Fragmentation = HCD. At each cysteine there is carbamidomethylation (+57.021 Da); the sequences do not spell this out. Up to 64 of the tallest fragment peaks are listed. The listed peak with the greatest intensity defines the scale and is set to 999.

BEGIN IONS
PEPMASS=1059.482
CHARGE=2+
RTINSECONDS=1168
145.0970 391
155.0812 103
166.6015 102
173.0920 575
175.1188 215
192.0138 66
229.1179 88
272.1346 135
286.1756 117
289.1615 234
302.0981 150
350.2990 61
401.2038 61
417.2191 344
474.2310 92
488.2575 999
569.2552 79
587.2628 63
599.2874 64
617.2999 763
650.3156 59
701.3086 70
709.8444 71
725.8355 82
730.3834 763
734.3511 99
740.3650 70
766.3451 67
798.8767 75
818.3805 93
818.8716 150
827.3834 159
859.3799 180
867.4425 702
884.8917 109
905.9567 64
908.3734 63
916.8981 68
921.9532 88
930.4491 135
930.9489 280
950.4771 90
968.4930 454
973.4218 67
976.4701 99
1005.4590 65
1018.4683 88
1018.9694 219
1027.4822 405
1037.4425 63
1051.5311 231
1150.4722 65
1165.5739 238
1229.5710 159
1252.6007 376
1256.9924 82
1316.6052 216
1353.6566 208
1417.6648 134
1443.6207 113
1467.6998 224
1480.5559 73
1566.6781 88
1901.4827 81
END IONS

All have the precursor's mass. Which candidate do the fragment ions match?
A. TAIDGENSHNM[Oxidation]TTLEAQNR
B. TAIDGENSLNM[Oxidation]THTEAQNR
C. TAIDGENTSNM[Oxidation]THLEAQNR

It's C: TAIDGENTSNM[Oxidation]THLEAQNR. Matched b and y ions: 16 for A, 15 for B and 21 for C.

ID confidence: near certain
Peak labels:
ion	m/z
y1	175.1188
y2	289.1615
y3	417.2191
y4	488.2575
y5	617.2999
y6	730.3834
y7	867.4425
y8	968.4930
y10	1229.5710
y11	1316.6052
y12	1417.6648
y13++	766.3451
y15++	859.3799
y16++	916.8981
y17++	973.4218
b2	173.0920
b3	286.1756
b4	401.2038
b6	587.2628
b7	701.3086
b11	1150.4722
y2-NH3	272.1346
y5-H2O	599.2874
y8-H2O	950.4771
y9-CH4SO	1051.5311
y10-CH4SO	1165.5739
y11-CH4SO	1252.6007
y12-CH4SO	1353.6566
y13-CH4SO	1467.6998
y13-CH4SO++	734.3511
y15-CH4SO++	827.3834
y16-CH4SO++	884.8917
y16-NH3++	908.3734
b2-H2O	155.0812
b6-H2O	569.2552
a2	145.0970
precursor-CH4SO++	1027.4822
int ID	229.1179
int DGE	302.0981